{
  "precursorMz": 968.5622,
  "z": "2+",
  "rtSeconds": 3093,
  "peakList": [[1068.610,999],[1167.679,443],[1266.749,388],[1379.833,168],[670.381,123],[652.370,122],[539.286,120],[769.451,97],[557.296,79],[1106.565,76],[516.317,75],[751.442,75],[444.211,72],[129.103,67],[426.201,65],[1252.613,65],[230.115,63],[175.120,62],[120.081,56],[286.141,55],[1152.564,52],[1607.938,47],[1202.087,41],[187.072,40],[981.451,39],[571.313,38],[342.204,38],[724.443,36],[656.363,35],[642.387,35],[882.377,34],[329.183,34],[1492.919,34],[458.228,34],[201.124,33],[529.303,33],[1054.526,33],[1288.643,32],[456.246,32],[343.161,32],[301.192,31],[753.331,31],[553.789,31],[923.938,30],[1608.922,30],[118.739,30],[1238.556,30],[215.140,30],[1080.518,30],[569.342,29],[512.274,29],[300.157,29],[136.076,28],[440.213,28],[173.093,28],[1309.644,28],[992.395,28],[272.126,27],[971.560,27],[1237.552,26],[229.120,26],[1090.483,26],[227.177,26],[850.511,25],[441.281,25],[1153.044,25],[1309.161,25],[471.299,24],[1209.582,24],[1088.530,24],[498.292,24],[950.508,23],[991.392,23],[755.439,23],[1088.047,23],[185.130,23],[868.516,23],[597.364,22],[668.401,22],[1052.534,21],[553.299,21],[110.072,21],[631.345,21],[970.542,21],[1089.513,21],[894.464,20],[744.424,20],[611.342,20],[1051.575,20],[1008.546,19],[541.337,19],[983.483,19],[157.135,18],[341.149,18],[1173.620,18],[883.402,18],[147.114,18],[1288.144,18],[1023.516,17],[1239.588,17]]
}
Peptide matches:
#1 TAGVDLLVVPQVIDLVER (very strong, 99%)
PTMs: none | Elemental formula: C87H150N22O27 | Cleavages seen: 13 of 17 | From protein: Lipoprotein, putative (DVU_1039, Q72D90) | Residues: 119-136 | Observed mass: 1935.110 Da | Residues the ladder does not order: T1-A2, Q11-V12, L15-E17
Annotation: b2 173.09; y1 175.12; int(DL-CO) 201.12; int(LL) 227.18; int(DL) 229.12; b3 230.12; int(GVD) 272.13; b4 329.18; int(DLL) 342.20; int(AGVD) 343.16; b5-H2O 426.20; b5 444.21; int(QVID) 456.25; y4 516.32; a6 529.30; b6-H2O 539.29; int(PQVID) 553.30; b6 557.30; y5 631.35; a7 642.39; b7-H2O 652.37; b7 670.38; y6 744.42; b8-H2O 751.44; b8 769.45; b9-H2O 850.51; b9 868.52; y8 971.56; y9-NH3 1051.58; y9 1068.61; y10 1167.68; y11 1266.75; y12 1379.83; y13 1492.92; y14 1607.94

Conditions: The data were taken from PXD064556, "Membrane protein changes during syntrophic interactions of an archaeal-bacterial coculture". Species listed for the study: Nitratidesulfovibrio vulgaris str. Hildenborough and Methanococcus maripaludis S2. Conditions of this sample: material: whole cells; medium: CCMA medium, anaerobic, 37 °C; time: stationary phase. The peptides result from digestion with trypsin. Run on Orbitrap Exploris 480, fragmented with HCD.